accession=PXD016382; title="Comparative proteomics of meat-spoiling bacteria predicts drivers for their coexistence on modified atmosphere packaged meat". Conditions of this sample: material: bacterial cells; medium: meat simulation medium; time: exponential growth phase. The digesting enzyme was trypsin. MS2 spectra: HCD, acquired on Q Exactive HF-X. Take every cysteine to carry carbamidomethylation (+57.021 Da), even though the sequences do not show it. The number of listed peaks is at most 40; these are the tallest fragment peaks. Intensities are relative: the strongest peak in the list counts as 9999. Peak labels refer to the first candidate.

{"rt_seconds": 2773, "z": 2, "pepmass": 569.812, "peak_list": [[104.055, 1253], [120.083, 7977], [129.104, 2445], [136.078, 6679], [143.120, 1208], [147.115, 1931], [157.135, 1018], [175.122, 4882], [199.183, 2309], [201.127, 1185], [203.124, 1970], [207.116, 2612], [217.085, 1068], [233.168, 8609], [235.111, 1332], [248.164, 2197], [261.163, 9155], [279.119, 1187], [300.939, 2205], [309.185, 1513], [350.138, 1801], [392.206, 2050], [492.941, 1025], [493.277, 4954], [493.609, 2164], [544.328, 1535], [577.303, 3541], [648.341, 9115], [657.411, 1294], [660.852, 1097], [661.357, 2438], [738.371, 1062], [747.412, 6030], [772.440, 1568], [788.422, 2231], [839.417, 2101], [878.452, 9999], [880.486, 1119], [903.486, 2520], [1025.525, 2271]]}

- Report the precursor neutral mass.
  Applying (m/z − 1.00728) × 2 yields 1137.609 Da.

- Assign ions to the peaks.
  175.122 (y1) | 577.303 (y5) | 648.341 (y6) | 747.412 (y7) | 878.452 (y8) | 1025.525 (y9) | 261.163 (b2) | 392.206 (b3) | 233.168 (a2) | 217.085 (internal SE) | 279.119 (internal FM) | 104.055 (immonium M) | 120.083 (immonium F)

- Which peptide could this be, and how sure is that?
  IFMVASVSER
Confidence: 90%
Likely interfering peptide: YADMLQIGAR, charge 2, m/z 569.30; its peaks: 235.111 (b2) | 350.138 (b3) | 544.328 (y5) | 657.411 (y6) | 903.486 (y8)